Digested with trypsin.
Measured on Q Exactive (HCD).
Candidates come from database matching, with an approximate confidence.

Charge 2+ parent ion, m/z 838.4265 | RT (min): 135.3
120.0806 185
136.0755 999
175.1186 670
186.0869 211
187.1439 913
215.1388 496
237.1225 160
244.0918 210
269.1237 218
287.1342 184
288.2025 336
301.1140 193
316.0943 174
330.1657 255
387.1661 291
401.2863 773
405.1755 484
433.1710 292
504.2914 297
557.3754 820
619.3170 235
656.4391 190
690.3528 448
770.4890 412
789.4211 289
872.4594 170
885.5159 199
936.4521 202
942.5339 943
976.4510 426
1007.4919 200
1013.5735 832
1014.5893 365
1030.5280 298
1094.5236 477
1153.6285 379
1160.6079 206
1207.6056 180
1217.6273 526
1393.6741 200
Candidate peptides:
1. TLDQGM[Oxidation]AGDNVGVLLR as its M+1 isotope [0.75]
2. TLDEGM[Oxidation]AGDNVGVLLR [0.15]
Different peptides fit this precursor.
Observed mass: 1674.838 Da (M+1 peak)
Ions assigned (best match):
- 175.1186: y1+
- 288.2025: y2+
- 401.2863: y3+
- 557.3754: y5+
- 656.4391: y6+
- 770.4890: y7+
- 885.5159: y8+
- 942.5339: y9+
- 1013.5735: y10+
- 1160.6079: y11+
- 1217.6273: y12+
- 215.1388: b2+
- 330.1657: b3+
- 1153.6285: y12-CH4SO+
- 187.1439: a2+
- 186.0869: int. QG
- 244.0918: int. DQ
- 301.1140: int. DQG